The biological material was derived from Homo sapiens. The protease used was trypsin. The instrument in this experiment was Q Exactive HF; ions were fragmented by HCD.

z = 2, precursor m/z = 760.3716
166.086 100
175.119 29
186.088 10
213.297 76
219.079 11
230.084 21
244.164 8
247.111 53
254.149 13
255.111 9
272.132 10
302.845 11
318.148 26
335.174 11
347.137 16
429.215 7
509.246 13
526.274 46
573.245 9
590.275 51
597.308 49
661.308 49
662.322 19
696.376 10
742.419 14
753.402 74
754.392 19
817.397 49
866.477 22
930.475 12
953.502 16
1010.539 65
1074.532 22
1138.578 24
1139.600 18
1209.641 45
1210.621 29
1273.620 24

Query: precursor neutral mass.
1518.729 Da, the result of (m/z minus 1.00728) times 2.

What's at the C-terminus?
The residue is arginine (R).

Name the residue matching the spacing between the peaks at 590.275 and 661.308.
For a gap of 71.033, the match is alanine (A), with residue mass 71.037.

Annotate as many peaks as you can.
  175.119 y1
  247.111 b2
  254.149 b3-CH4SO
  272.132 y2-NH3
  318.148 b3
  347.137 M(ox)AQ internal
  526.274 y5-CH4SO
  590.275 y5
  597.308 y6-CH4SO
  661.308 y6
  696.376 y7-CH4SO
  753.402 y8-CH4SO
  817.397 y8
  866.477 b10-CH4SO
  930.475 b10
  1010.539 y11-CH4SO
  1074.532 y11
  1209.641 y13-CH4SO
  1273.620 y13

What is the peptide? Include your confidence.
* VM(ox)AQGSIGVAPGM(ox)NR (98%)

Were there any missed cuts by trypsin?
No, none.

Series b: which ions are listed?
b2, b3 and b10.